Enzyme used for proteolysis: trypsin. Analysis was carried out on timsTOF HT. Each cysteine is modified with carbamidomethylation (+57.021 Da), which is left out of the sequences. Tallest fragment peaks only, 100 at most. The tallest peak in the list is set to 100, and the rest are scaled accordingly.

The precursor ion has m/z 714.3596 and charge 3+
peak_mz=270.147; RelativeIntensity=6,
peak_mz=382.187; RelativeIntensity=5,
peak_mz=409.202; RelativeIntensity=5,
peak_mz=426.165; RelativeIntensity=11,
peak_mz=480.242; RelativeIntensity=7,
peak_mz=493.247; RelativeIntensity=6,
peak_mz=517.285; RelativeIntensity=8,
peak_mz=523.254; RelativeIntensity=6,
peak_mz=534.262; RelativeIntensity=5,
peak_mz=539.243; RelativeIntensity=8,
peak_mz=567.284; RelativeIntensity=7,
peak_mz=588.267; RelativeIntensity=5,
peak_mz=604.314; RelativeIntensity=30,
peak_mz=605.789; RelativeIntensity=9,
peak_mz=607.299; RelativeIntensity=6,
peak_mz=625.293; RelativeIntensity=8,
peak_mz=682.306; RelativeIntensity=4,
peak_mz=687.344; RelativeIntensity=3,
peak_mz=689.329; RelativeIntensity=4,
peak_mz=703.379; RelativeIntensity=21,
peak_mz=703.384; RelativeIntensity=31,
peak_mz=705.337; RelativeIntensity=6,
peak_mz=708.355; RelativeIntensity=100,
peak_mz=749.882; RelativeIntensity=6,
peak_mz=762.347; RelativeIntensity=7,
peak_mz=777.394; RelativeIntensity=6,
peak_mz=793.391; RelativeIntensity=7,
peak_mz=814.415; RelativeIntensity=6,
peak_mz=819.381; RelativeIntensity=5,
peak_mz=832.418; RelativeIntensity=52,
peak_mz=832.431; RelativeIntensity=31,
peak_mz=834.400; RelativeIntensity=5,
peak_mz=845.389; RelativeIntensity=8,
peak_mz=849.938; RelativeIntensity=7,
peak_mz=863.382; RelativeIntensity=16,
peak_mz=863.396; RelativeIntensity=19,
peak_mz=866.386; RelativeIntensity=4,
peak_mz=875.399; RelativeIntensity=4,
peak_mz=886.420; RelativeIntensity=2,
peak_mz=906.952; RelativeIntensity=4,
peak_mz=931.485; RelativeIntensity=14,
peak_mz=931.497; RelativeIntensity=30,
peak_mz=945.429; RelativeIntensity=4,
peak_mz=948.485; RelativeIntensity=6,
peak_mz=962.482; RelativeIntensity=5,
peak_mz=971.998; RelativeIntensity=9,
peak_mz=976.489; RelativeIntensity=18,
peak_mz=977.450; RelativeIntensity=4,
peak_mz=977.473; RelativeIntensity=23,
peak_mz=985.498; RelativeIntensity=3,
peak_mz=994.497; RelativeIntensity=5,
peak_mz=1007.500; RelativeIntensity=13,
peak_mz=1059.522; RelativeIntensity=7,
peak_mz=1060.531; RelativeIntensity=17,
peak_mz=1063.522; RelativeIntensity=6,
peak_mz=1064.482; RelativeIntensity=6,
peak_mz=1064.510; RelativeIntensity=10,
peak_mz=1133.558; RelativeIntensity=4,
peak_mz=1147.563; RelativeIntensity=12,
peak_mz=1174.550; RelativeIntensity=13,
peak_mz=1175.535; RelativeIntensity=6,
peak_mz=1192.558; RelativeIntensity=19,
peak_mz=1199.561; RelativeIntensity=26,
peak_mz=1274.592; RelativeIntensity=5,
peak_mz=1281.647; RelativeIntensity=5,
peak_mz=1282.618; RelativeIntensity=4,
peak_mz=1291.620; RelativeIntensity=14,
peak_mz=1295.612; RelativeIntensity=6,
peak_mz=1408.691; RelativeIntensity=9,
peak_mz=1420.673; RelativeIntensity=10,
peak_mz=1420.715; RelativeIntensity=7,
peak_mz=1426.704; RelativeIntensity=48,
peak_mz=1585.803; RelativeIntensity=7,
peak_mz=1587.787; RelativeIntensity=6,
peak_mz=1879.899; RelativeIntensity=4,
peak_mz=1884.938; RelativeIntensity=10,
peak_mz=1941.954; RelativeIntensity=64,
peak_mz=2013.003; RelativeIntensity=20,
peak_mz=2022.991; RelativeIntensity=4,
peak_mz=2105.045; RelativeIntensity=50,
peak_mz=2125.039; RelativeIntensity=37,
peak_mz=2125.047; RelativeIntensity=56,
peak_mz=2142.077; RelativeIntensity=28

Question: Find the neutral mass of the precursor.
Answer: Multiplying (m/z − 1.00728) by 3 gives a neutral mass of 2140.057 Da.

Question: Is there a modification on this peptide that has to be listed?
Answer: No, nothing to report.

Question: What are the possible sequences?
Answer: QAGGEISHTISEVEVSCLPK
Confidence: high

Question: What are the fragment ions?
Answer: y4 517.285, y5 604.314, y6 703.379, y7 832.418, y8 931.497, y9 1060.531, y10 1147.563, y13²⁺ 749.882, y14 1585.803, y14²⁺ 793.391, y15²⁺ 849.938, y17 1884.938, y18 1941.954, y19 2013.003, b10 994.497, b12²⁺ 605.789, y7-H2O 814.415, y18-H2O²⁺ 962.482, b5-NH3 426.165, b6-NH3 539.243, b7-H2O 625.293, b8-H2O 762.347, b9-H2O 863.396, b10-H2O 976.489, b10-NH3 977.473, b11-H2O 1063.522, b11-NH3 1064.510, b12-H2O 1192.558, b13-H2O 1291.620, b14-H2O 1420.673, b18-H2O 1879.899, parent-H2O³⁺ 708.355

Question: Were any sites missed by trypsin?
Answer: It has none.

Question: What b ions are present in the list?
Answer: b10 and b12.

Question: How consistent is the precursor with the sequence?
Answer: theoretical_mz=714.3563; error=+4.6 ppm.